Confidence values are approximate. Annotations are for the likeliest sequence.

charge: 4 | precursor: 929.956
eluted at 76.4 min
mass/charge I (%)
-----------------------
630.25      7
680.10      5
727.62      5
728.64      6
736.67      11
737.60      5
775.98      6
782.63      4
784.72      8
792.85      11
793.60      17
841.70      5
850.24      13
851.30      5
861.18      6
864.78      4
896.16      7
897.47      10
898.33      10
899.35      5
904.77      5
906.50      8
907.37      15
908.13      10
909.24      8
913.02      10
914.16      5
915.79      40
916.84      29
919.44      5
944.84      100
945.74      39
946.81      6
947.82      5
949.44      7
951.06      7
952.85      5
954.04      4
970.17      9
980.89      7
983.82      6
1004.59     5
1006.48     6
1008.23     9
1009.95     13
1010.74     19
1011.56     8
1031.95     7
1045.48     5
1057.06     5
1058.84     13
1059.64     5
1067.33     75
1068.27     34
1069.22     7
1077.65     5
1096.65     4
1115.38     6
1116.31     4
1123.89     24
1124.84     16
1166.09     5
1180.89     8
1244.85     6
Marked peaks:
- y7, 793.60
- y15++, 896.16
- y16++, 944.84
- y17++, 1009.95
- y18++, 1067.33
- y19++, 1123.89
- y21++, 1244.85
- b8, 919.44
- b14++, 850.24
- b15++, 915.79
- b18++, 1077.65
- y6 or b12++, 736.67
- y8 or b15-NH3++, 907.37
Shortlist:
  FNKDQQSAFYEILNMPNLNEEQRNGFIQ[Deamidated]SLK [long shot]
  FNKDQQSAFYEILNMPNLNEEQRN[Deamidated]GFIQSLK [long shot]
  FNKDQQSAFYEILNMPNLN[Deamidated]EEQRNGFIQSLK [long shot]
  FNKDQQSAFYEILNMPNLNEEQ[Deamidated]RNGFIQSLK [long shot]
The peaks do not settle the modification site.
Organism: Staphylococcus aureus

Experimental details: Origin (species): Homo sapiens. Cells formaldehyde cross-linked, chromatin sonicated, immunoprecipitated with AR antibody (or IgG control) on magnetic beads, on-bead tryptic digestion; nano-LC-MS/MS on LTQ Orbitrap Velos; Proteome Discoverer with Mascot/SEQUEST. Recorded for this sample: material: breast cancer cell line chromatin; extract: chromatin immunoprecipitation (RIME). Protein digestion was performed with trypsin. Measured on LTQ Orbitrap Velos (CID). Fragment masses are of low resolution, good to about 0.5 m/z.